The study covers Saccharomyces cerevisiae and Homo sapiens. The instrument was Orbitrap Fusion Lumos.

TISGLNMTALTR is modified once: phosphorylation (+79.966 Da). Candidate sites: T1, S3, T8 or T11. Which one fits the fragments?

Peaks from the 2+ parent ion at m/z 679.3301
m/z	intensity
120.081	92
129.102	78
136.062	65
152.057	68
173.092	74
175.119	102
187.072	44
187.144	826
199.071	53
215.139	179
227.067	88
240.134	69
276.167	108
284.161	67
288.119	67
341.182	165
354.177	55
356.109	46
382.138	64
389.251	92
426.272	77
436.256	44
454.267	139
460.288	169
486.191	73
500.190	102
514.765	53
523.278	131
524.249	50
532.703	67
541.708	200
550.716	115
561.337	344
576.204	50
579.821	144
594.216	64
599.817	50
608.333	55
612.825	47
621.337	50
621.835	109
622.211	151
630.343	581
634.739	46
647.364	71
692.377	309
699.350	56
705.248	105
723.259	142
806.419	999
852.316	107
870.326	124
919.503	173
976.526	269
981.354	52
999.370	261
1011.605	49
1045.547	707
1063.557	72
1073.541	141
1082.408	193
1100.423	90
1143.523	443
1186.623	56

There is a fit between b2 at 215.139 and y10 at 1143.523 and S3, and none between b2 at 215.139 and y10 at 1143.523 and T1. The fragment evidence, y5 at 561.337, y6 at 692.377 and y7 at 806.419, agrees with S3 but not with T8. A modification at S3 accounts for y5 at 561.337, y6 at 692.377 and y7 at 806.419, whereas one at T11 does not. TIS[Phospho]GLNMTALTR, modified at S3.

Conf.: 99%
Marked peaks:
175.12: y1
276.17: y2
389.25: y3
460.29: y4
561.34: y5
692.38: y6
806.42: y7
919.50: y8
976.53: y9
1143.52: y10
215.14: b2
382.14: b3
1045.55: y10-H3PO4
523.28: y10-H3PO4^2+
579.82: y11-H3PO4^2+
284.16: b3-H3PO4
341.18: b4-H3PO4
454.27: b5-H3PO4
699.35: b7-H3PO4
187.14: a2
630.34: precursor-H3PO4^2+
173.09: internal TA